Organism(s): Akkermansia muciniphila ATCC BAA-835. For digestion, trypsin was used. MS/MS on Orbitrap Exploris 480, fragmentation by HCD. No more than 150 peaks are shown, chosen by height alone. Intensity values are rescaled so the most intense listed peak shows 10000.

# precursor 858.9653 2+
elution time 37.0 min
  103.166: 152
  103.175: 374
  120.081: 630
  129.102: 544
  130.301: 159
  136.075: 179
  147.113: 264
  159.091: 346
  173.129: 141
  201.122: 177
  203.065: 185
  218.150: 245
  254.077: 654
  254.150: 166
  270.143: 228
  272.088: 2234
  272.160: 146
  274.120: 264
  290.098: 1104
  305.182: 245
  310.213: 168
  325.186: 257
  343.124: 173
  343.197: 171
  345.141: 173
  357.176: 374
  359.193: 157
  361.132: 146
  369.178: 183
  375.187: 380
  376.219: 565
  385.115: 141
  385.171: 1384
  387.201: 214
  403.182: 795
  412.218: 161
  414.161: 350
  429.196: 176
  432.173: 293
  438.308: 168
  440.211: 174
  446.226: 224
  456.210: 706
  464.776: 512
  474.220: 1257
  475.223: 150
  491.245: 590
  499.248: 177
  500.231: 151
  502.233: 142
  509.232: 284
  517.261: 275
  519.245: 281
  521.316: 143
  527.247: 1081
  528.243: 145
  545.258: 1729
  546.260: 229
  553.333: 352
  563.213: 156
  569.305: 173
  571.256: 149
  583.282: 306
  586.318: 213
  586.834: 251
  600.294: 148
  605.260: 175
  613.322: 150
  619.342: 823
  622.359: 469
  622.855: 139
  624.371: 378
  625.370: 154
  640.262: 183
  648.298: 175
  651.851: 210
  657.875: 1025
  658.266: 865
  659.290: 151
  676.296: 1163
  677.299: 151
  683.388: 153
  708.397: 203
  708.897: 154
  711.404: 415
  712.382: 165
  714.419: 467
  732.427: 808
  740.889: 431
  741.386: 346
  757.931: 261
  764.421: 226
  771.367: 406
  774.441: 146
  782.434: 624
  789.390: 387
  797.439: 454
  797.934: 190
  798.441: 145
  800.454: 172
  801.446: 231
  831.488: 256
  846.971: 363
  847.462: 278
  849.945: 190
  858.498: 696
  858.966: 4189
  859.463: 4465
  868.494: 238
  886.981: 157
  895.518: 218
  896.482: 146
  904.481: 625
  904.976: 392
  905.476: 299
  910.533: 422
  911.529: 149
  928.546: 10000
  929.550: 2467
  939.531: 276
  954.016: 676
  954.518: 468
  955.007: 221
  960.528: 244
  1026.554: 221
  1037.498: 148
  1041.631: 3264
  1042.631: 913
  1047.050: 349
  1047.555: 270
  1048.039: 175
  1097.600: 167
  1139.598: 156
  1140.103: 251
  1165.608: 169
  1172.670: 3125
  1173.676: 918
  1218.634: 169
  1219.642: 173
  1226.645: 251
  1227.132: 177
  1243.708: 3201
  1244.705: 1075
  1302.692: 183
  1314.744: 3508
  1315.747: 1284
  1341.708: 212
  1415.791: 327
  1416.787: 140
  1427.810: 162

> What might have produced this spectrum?
1. DSSIAAMLPVLKDASAK | confident, 99%

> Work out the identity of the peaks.
147.113	y1
218.150	y2
305.182	y3
376.219	y4
491.245	y5
619.342	y6
732.427	y7
831.488	y8
928.546	y9
464.776	y9²⁺
1041.631	y10
521.316	y10²⁺
1172.670	y11
586.834	y11²⁺
1243.708	y12
622.359	y12²⁺
1314.744	y13
657.875	y13²⁺
714.419	y14²⁺
757.931	y15²⁺
801.446	y16²⁺
203.065	b2
290.098	b3
403.182	b4
474.220	b5
545.258	b6
676.296	b7
1341.708	b13
129.102	y1-H2O
201.122	y2-NH3
359.193	y4-NH3
910.533	y9-H2O
272.088	b3-H2O
385.171	b4-H2O
456.210	b5-H2O
527.247	b6-H2O
771.367	b8-H2O
375.187	a4
446.226	a5
517.261	a6
648.298	a7
858.966	prec²⁺
254.150	internal SIA-H2O
272.160	internal SIA
274.120	internal AAM
310.213	internal LPV
343.197	internal SIAA
345.141	internal DASA
438.308	internal PVLK
553.333	internal PVLKD
624.371	internal PVLKDA
475.223	b5 M+1
546.260	b6 M+1
622.855	y12²⁺ M+1
625.370	internal PVLKDA M+1
677.299	b7 M+1
859.463	prec²⁺ M+1
911.529	y9-H2O M+1
929.550	y9 M+1
1042.631	y10 M+1
1173.676	y11 M+1
1244.705	y12 M+1
1315.747	y13 M+1

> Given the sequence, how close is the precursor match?
The error is +1.9 ppm, given a calculated m/z of 858.9637.

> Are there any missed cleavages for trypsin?
1, namely after K12.

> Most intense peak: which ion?
The ion at m/z 928.546 is y9, corresponding to the last 9 residues (PVLKDASAK), charge 1+.

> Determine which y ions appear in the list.
y1, y2, y3, y4, y5, y6, y7, y8, y9, y10, y11, y12, y13, y14, y15 and y16.